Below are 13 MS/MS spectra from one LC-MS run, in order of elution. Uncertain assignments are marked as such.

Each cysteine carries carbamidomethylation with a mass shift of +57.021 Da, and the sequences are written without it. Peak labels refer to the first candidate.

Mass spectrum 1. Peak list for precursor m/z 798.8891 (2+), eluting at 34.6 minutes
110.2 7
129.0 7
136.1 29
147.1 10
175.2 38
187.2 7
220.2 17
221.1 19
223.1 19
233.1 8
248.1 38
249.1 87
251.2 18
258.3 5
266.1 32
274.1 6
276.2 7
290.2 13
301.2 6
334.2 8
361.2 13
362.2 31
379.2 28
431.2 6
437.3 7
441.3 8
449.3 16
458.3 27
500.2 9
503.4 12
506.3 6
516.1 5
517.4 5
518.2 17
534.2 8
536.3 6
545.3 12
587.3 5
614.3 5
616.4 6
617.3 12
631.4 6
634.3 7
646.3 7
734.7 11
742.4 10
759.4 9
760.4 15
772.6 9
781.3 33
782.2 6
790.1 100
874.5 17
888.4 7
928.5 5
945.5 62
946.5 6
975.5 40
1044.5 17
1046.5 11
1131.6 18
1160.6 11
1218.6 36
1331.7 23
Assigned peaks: 110.2 -> immonium H, 175.2 -> y1, 248.1 -> b2-18, 249.1 -> b2-17, 266.1 -> b2, 290.2 -> y2, 361.2 -> y3 or b3-18, 362.2 -> b3-17, 379.2 -> b3, 441.3 -> y4-17, 449.3 -> b4-17, 458.3 -> y4, 536.3 -> b5-17, 545.3 -> y5, 634.3 -> b6-18, 646.3 -> y6, 742.4 -> y7-18, 760.4 -> y7, 790.1 -> parent-18^2, 888.4 -> y8, 928.5 -> y9-17, 945.5 -> y9, 946.5 -> y9+i, 1044.5 -> y10, 1131.6 -> y11, 1218.6 -> y12, 1331.7 -> y13
Peptide: QHLSSVGQNTSPADR
Estimated probability: 0.99
Also possible: none close
Mods: none

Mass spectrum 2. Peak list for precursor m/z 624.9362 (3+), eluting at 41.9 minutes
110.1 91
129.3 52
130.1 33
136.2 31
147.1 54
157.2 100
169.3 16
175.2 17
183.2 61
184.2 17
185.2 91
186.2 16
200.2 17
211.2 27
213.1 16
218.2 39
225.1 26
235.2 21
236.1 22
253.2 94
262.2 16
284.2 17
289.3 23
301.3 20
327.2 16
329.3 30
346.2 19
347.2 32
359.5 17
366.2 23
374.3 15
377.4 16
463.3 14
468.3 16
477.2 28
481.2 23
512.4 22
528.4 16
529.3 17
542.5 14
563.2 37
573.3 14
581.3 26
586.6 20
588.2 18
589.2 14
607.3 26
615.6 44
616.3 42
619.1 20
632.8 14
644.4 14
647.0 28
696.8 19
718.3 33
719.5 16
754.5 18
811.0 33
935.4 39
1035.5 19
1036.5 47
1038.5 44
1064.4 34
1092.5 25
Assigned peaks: 110.1 -> immonium H, 136.2 -> immonium Y, 147.1 -> y1, 200.2 -> y2-18, 218.2 -> y2, 225.1 -> a2, 253.2 -> b2, 289.3 -> y3, 346.2 -> y9^3, 366.2 -> b3, 463.3 -> b4-18, 468.3 -> b8-18^2, 477.2 -> b8^2, 481.2 -> b4, 581.3 -> y5, 615.6 -> y11^2, 619.1 -> parent-18^3, 644.4 -> b5, 647.0 -> b11^2, 696.8 -> y12^2, 718.3 -> y6, 719.5 -> y6+i, 754.5 -> y13^2, 811.0 -> y14^2, 1035.5 -> y9, 1092.5 -> y10
Peptide: DHLDYHGDMAHYEAAK
Estimated probability: 0.99
Also possible: none close
Mods: none

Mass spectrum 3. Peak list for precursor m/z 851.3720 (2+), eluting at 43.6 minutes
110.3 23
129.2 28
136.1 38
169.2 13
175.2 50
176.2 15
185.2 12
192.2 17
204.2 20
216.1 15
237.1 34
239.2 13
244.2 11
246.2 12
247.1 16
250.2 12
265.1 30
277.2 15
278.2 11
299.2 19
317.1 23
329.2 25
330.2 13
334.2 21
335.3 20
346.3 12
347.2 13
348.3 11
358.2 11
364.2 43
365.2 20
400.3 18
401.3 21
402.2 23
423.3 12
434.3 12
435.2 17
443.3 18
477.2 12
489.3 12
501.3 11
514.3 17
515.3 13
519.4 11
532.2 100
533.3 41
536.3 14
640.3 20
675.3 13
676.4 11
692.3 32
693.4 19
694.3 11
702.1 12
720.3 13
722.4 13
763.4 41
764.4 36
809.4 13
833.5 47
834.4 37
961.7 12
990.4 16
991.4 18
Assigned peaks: 129.2 -> y1-18, 204.2 -> y2, 237.1 -> a2, 247.1 -> b2-18, 265.1 -> b2, 334.2 -> b3-18, 364.2 -> y3, 435.2 -> y4, 514.3 -> y5-18, 532.2 -> y5, 533.3 -> y5+i, 675.3 -> y6-17, 692.3 -> y6, 763.4 -> y7, 809.4 -> b7-17, 990.4 -> y9
Peptide: YTSQTMNIACPACGK
Estimated probability: 0.99
Also possible: none close
Mods: only the fixed ones

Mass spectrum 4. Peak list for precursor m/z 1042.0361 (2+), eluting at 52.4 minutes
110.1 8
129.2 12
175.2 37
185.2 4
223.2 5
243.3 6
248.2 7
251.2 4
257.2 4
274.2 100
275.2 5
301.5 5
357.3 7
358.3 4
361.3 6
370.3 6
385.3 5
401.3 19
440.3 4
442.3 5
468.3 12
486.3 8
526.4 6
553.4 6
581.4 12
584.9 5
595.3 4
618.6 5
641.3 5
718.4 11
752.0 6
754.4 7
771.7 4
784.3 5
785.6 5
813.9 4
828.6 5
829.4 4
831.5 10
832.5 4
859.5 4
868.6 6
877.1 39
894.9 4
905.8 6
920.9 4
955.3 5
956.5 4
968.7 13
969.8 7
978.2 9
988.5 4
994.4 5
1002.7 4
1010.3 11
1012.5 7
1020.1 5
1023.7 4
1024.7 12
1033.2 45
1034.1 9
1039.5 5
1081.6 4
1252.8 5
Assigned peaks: 110.1 -> immonium H, 175.2 -> y1, 257.2 -> y2-17, 274.2 -> y2, 440.3 -> a4, 468.3 -> b4, 486.3 -> y4, 553.4 -> a5, 581.4 -> b5, 718.4 -> b6, 752.0 -> y12^2, 831.5 -> b7, 832.5 -> b7+i, 877.1 -> y14^2, 968.7 -> b8, 969.8 -> b8+i, 1002.7 -> y8, 1033.2 -> parent-18^2, 1081.6 -> b9, 1252.8 -> y10
Peptide: SQDHLHIHISCIRPDVR
Estimated probability: 0.99
Also possible: none close
Mods: only the fixed ones

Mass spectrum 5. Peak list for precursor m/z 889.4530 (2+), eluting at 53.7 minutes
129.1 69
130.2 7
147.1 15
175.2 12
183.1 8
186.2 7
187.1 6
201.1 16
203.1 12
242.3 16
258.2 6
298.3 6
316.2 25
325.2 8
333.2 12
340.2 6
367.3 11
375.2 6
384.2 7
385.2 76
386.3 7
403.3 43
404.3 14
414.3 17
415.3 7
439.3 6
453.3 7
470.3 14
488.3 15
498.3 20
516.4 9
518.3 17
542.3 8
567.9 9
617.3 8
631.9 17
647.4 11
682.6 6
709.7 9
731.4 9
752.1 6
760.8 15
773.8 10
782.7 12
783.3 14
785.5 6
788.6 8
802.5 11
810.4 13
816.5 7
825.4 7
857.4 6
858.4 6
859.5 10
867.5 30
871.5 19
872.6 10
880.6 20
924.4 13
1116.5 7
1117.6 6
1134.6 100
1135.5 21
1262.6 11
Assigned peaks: 129.1 -> y1-18, 147.1 -> y1, 175.2 -> a2, 203.1 -> b2, 258.2 -> y2-18, 298.3 -> b3-18, 316.2 -> b3, 333.2 -> y3, 375.2 -> a4, 385.2 -> b4-18, 403.3 -> b4, 488.3 -> a5, 498.3 -> b5-18, 516.4 -> b5, 518.3 -> y5, 567.9 -> y10^2, 631.9 -> y11^2, 647.4 -> y6, 788.6 -> y14^2, 810.4 -> y7, 816.5 -> b15^2, 880.6 -> parent-18^2, 924.4 -> y8, 1116.5 -> y10-18, 1134.6 -> y10, 1135.5 -> y10+i, 1262.6 -> y11
Peptide: SDISLKPLNYENAGEK
Estimated probability: 0.99
Also possible: none close
Mods: none

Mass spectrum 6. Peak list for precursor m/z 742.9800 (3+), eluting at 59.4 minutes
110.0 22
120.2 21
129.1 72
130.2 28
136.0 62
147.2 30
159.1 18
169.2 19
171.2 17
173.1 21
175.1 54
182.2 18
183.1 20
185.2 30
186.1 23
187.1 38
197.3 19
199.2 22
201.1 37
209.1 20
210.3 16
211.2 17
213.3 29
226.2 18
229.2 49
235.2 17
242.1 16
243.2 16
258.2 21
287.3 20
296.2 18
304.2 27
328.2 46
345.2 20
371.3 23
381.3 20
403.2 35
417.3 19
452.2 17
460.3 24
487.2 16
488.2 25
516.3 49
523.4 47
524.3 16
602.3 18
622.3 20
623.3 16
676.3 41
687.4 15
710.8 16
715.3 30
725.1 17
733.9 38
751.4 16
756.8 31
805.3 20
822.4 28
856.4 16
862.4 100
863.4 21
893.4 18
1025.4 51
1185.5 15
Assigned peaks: 136.0 -> immonium Y, 159.1 -> a2, 169.2 -> b2-18, 175.1 -> y1, 187.1 -> b2, 304.2 -> y2, 403.2 -> y3, 417.3 -> b4, 516.3 -> y4, 602.3 -> b6, 676.3 -> y5, 715.3 -> b7, 756.8 -> y12^2, 805.3 -> y6, 856.4 -> b15^2, 862.4 -> y7, 863.4 -> y7+i, 1025.4 -> y8, 1185.5 -> y9
Peptide: ADETGQLPDDCYGECIVER
Estimated probability: 0.99
Also possible: none close
Mods: only the fixed ones

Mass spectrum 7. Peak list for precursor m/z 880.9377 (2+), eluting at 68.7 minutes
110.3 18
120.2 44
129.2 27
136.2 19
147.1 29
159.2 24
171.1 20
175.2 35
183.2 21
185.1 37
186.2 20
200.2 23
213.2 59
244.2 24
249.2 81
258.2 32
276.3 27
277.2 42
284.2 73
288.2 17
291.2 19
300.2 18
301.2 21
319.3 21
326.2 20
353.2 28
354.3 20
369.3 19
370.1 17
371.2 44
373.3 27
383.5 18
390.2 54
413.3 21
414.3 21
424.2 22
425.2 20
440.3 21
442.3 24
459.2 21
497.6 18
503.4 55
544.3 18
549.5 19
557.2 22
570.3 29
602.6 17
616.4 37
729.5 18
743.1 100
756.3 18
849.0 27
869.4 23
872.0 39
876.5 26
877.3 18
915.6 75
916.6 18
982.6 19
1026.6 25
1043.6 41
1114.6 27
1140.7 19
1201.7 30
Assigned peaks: 129.2 -> y1-18, 147.1 -> y1, 249.2 -> a2, 258.2 -> y2-18, 276.3 -> y2, 277.2 -> b2, 373.3 -> y3-17, 390.2 -> y3, 503.4 -> y4, 616.4 -> y5, 729.5 -> y6, 743.1 -> y14^2, 872.0 -> parent-18^2, 915.6 -> y8, 916.6 -> y8+i, 1026.6 -> y9-17, 1043.6 -> y9, 1114.6 -> y10, 1201.7 -> y11
Peptide: FEPDASAQGELILNEK
Estimated probability: 0.99
Also possible: none close
Mods: none

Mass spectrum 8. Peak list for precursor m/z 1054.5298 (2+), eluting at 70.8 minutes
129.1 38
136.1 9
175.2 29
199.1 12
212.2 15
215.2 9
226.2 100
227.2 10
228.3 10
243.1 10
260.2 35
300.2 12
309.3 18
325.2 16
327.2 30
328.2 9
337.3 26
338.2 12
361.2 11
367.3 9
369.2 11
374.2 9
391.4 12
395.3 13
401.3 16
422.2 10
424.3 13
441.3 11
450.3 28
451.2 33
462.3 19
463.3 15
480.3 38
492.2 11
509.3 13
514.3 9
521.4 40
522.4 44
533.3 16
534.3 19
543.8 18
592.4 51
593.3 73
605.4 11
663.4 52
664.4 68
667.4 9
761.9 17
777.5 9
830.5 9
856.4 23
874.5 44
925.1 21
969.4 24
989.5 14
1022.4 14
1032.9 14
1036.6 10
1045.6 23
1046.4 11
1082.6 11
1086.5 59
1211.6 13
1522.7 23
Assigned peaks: 136.1 -> immonium Y, 175.2 -> y1, 243.1 -> b2-17, 260.2 -> b2, 338.2 -> y2, 361.2 -> b3, 391.4 -> y3-18, 441.3 -> b4-17, 462.3 -> y4-18, 480.3 -> y4, 761.9 -> y13^2, 856.4 -> y7, 874.5 -> y15^2, 925.1 -> y16^2, 969.4 -> y8, 1045.6 -> parent-18^2, 1082.6 -> y9, 1211.6 -> y10, 1522.7 -> y13
Peptide: MQTPKPTLELLTCDAAYR
Estimated probability: 0.99
Also possible: none close
Mods: only the fixed ones

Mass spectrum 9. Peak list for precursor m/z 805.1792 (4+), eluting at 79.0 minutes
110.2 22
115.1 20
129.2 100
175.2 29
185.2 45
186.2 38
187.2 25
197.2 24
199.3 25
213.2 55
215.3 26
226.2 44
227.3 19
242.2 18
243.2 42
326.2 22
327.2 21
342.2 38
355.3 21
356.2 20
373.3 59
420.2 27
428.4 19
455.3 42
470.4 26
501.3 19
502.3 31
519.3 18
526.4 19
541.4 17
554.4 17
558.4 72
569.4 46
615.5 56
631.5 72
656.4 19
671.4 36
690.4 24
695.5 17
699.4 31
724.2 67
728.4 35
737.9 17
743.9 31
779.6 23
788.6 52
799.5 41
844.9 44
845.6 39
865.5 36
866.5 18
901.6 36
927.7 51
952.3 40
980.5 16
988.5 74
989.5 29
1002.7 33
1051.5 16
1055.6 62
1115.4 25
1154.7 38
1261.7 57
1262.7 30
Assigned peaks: 110.2 -> immonium H, 175.2 -> y1, 242.2 -> b2, 355.3 -> b3, 373.3 -> y3, 470.4 -> b4, 502.3 -> y4, 526.4 -> y9^2 or y14^3, 541.4 -> a5, 569.4 -> b5, 615.5 -> y5, 631.5 -> y11^2, 656.4 -> b6, 695.5 -> y12^2 or b7-18, 724.2 -> y13^2, 728.4 -> y6, 743.9 -> y20^3, 779.6 -> y14-18^2, 788.6 -> y14^2, 844.9 -> y15^2, 865.5 -> y7, 866.5 -> y7+i, 901.6 -> y16^2, 952.3 -> y17^2, 980.5 -> y8, 988.5 -> b9, 989.5 -> b9+i, 1002.7 -> y18^2, 1051.5 -> y9, 1115.4 -> y20^2, 1261.7 -> y11, 1262.7 -> y11+i
Peptide: KIIDVSGCDPQTTLLEGKPLADHLLEPTR selected as M+1
Estimated probability: 0.90
Also possible: none close
Mods: only the fixed ones

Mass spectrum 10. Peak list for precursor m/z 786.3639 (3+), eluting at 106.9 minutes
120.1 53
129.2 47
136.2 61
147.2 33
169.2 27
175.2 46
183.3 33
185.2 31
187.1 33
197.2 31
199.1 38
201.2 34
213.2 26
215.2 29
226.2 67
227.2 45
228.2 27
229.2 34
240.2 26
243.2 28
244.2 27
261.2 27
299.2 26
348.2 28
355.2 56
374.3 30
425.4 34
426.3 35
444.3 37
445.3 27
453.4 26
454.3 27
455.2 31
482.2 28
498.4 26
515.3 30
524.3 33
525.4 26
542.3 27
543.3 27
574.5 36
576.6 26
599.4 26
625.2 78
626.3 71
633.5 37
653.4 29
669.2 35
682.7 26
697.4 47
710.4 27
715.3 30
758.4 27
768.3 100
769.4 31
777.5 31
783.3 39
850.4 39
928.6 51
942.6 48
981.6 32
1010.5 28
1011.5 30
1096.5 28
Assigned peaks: 120.1 -> immonium F, 129.2 -> y1-18, 147.2 -> y1, 261.2 -> b2-18, 482.2 -> a4 or b8^2, 625.2 -> b5, 710.4 -> y6, 768.3 -> b14^2, 850.4 -> b7, 981.6 -> y9, 1096.5 -> y10
Peptide: MM[Oxidation]CADPQLNALDGTLSELFSK
Estimated probability: 0.55
Also possible: M[Oxidation]MCADPQLNALDGTLSELFSK (0.30)
Too few site-determining ions to place the modification firmly.

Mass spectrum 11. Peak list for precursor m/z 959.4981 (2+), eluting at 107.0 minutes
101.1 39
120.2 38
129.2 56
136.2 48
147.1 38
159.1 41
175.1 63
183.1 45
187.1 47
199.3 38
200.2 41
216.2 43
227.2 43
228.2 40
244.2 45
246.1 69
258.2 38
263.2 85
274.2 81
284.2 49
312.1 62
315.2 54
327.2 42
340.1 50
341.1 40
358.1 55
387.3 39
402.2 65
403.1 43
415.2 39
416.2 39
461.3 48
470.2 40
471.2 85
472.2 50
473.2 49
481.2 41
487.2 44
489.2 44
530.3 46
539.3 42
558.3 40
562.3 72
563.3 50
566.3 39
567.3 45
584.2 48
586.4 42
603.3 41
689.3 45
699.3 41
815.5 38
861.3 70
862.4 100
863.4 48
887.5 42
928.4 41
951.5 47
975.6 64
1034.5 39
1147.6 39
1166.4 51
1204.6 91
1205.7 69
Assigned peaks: 147.1 -> y1, 159.1 -> immonium W, 246.1 -> a2, 274.2 -> b2, 402.2 -> b3, 461.3 -> y4, 489.2 -> b4, 562.3 -> y5, 861.3 -> y8
Peptide: SWQSLLTQLGEITGQEK
Estimated probability: 0.90
Also possible: none close
Mods: none

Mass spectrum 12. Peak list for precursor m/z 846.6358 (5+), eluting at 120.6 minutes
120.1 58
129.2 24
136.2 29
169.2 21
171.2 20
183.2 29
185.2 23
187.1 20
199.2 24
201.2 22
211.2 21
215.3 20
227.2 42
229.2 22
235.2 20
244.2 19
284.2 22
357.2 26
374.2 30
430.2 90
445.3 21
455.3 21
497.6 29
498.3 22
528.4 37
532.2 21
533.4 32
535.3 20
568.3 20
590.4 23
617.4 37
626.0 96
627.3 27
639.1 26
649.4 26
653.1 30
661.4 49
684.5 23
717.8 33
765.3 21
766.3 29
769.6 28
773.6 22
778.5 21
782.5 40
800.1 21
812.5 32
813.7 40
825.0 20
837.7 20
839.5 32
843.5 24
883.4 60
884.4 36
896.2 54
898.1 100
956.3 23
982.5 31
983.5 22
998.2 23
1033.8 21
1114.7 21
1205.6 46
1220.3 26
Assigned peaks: 120.1 -> immonium F, 129.2 -> y1-18 or b2-18^2, 136.2 -> immonium Y, 244.2 -> y2-18, 430.2 -> y4, 533.4 -> b9^2, 590.4 -> b10^2, 626.0 -> b11^2, 661.4 -> b12^2, 717.8 -> b13^2, 766.3 -> b6, 782.5 -> b14^2, 800.1 -> y14^2, 812.5 -> b22^3, 839.5 -> b15^2, 896.2 -> b16^2, 898.1 -> y16^2, 998.2 -> y18^2, 1033.8 -> y19^2, 1114.7 -> y10, 1220.3 -> y22^2
Peptide: HHQTYVNNANAALENLPEFASLPVEELITKLDQVPADK
Estimated probability: 0.90
Also possible: none close
Mods: none

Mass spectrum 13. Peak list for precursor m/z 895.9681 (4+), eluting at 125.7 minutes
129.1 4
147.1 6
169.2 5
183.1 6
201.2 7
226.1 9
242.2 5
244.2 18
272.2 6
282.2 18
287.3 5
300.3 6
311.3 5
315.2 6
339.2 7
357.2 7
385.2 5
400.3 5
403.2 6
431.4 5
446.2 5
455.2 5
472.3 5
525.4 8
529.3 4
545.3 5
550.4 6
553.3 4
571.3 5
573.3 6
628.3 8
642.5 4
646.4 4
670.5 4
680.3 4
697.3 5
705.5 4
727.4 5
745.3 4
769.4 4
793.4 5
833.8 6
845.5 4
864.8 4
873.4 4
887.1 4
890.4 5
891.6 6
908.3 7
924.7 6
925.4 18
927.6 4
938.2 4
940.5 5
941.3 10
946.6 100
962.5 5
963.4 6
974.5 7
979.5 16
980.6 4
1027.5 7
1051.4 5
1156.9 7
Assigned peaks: 129.1 -> y1-18, 147.1 -> y1, 183.1 -> b2-18, 201.2 -> b2, 272.2 -> a3, 282.2 -> b3-18, 646.4 -> b7, 727.4 -> b8-18, 745.3 -> b8, 891.6 -> y8, 927.6 -> y17^2, 946.6 -> y27^3, 962.5 -> y9, 979.5 -> y28^3
Peptide: VTVMASGVPAGLGEPVFDRLDADIAHALM[Oxidation]SINAVK
Estimated probability: 0.99
Also possible: none close
Mods: oxidation on M29

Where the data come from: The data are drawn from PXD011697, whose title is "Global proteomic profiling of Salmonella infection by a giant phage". Sample species: Salmonella phage SPN3US. Recorded for this sample: material: cells; medium: M9CA medium with glucose. Protease used: trypsin. Measured on Orbitrap Fusion Lumos. Expect fragment mass errors of up to 0.5 m/z.